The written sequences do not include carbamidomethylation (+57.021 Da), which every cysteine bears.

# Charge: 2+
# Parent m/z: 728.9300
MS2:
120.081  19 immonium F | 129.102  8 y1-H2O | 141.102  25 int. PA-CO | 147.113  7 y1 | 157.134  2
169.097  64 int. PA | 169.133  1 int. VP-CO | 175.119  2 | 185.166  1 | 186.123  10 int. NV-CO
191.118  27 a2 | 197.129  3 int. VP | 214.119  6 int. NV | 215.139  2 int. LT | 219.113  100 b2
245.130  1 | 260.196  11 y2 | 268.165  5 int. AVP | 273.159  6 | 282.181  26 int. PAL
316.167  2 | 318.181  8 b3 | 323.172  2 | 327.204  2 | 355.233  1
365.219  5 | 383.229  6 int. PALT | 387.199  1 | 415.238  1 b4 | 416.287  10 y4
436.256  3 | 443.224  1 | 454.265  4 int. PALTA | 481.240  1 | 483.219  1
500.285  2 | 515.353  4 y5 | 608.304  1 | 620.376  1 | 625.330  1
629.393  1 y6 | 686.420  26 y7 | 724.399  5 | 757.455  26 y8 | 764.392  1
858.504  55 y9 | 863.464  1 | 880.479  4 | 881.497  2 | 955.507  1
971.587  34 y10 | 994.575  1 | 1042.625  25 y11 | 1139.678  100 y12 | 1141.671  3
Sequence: FAVPALTAGNVGVLK
Probability: 99%
PTMs: none; Explained intensity: 92%; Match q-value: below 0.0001; Taxon: Nitrososphaera viennensis; Neutral mass: 1455.845 Da; Residues whose order the peaks leave open: F1-A2, G12-V13

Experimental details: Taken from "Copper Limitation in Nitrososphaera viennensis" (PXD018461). The biological source of the sample is Nitrososphaera viennensis EN76. Recorded for this sample: strain: EN76; material: cells; treatment: copper limitation (TETA chelator); time: 13 days; extract: TRIzol protein extract. Protease for the digest: trypsin. Mass spectrometer: Q Exactive Plus. Note that fragments of known charge are reported as if singly charged.